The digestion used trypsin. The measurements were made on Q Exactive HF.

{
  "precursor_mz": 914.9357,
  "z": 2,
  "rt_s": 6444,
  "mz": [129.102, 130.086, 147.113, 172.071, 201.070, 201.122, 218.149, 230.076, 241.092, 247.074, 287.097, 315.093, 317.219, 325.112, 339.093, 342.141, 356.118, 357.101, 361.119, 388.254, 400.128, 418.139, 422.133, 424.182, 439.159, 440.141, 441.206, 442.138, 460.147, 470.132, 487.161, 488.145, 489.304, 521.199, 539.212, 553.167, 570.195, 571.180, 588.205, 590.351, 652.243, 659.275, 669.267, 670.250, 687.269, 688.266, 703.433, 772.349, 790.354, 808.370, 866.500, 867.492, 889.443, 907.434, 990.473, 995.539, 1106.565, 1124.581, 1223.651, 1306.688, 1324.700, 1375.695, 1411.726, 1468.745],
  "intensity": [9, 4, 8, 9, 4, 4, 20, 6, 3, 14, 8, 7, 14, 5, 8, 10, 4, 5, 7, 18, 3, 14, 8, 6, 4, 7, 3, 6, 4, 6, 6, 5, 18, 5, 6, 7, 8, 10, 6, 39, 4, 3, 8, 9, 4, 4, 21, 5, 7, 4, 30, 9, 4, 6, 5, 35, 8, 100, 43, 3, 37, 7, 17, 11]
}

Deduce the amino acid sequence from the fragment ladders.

A neutral mass of 1827.857 Da follows from the precursor at m/z 914.9357 with charge 2+.

For the y series, read from the C-terminus and start from water plus a proton (19.018):
y1 147.113: +128.095 = K
y2 218.149: +71.036 = A
y3 317.219: +99.070 = V
y4 388.254: +71.035 = A
y5 489.304: +101.050 = T
y6 590.351: +101.047 = T
y7 703.433: +113.082 = L/I
y8 866.500: +163.067 = Y
y9 995.539: +129.039 = E
y10 1124.581: +129.042 = E
y11 1223.651: +99.070 = V
y12 1324.700: +101.049 = T
y13 1411.726: +87.026 = S
y14 1468.745: +57.019 = G
Delta mass, final y ion to intact peptide (MH+): 360.12 = a gap, left open

Starting from a proton (1.007), the b series reads from the N-terminus:
b2 247.074: +246.067 = a gap consistent with D + M
b3 361.119: +114.045 = N
b4 418.139: +57.020 = G

Partial sequence: <246.067>NGSTVEEYLTTAVAK. L = Leu or Ile.

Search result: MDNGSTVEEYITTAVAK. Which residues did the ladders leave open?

Gap 246.067 -> MD (246.067)
Calculated mass 1827.856 Da; observed 1827.857 Da.

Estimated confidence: near certain, 99%
Peak assignments: y1-18 129.102, y1-17 130.086, y1 147.113, int. NG 172.071, y2-17 201.122, y2 218.149, int. DN 230.076, b2 247.074, int. DNG 287.097, y3 317.219, b3 361.119, y4 388.254, b4-18 400.128, b4 418.139, b5-18 487.161, b5-17 488.145, y5 489.304, b6-18 588.205, y6 590.351, b7-18 687.269, b7-17 688.266, y7 703.433, y8 866.500, y9 995.539, y10-18 1106.565, y10 1124.581, y11 1223.651, y12-18 1306.688, y12 1324.700, y13 1411.726, y14 1468.745